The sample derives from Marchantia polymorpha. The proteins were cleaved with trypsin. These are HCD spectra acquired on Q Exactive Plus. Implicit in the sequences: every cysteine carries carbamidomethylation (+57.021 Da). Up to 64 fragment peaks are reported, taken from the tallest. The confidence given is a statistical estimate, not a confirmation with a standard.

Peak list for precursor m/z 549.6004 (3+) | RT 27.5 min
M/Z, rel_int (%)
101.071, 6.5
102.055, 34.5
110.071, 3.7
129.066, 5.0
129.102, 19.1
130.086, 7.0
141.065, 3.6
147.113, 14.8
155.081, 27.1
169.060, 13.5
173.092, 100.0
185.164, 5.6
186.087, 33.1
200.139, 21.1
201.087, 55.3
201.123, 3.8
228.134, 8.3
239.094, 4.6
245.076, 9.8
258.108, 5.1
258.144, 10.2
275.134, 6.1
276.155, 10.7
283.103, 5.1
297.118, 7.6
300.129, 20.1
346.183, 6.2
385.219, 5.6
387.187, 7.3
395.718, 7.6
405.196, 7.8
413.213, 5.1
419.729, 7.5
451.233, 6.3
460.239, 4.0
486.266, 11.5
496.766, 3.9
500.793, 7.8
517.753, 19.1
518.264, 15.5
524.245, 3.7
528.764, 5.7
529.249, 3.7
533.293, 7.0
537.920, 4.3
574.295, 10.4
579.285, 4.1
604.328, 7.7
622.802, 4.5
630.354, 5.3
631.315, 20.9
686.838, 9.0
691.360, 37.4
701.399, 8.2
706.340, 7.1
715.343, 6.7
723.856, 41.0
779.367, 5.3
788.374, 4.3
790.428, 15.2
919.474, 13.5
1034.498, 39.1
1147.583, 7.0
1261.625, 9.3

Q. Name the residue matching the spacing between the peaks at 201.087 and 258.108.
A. Here the gap is 57.021, a match for glycine (G) with its residue mass of 57.021.

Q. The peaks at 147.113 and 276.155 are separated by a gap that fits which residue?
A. The gap is 129.042, which matches glutamate (E), residue mass 129.043.

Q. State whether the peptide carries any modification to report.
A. Negative.

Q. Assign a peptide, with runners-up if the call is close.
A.
  AEGQNIDEVSAKEEK (prob. 99%)

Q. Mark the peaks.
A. 101.07 = immonium Q, 102.06 = immonium E, 129.10 = y1-H2O, 130.09 = y1-NH3, 147.11 = y1, 173.09 = a2, 186.09 = internal GQ, 200.14 = internal AK, 201.09 = b2, 228.13 = internal NI, 245.08 = internal DE, 258.11 = b3, 258.14 = y2-H2O, 276.16 = y2, 300.13 = internal GQN, 346.18 = y6^2, 387.19 = y3-H2O, 395.72 = y7^2, 405.20 = y3, 413.21 = internal GQNI, 451.23 = y8-H2O^2, 460.24 = y8^2, 517.75 = y9^2, 533.29 = y4, 574.30 = y10^2, 604.33 = y5, 622.80 = y11-NH3^2, 631.32 = y11^2, 686.84 = y12-NH3^2, 691.36 = y6, 715.34 = y13-NH3^2, 723.86 = y13^2, 779.37 = y14-H2O^2, 788.37 = y14^2, 790.43 = y7, 919.47 = y8, 1034.50 = y9, 1147.58 = y10, 1261.63 = y11

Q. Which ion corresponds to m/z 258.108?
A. You are looking at b3 at m/z 258.108, which corresponds to the first 3 residues (AEG), charge 1+.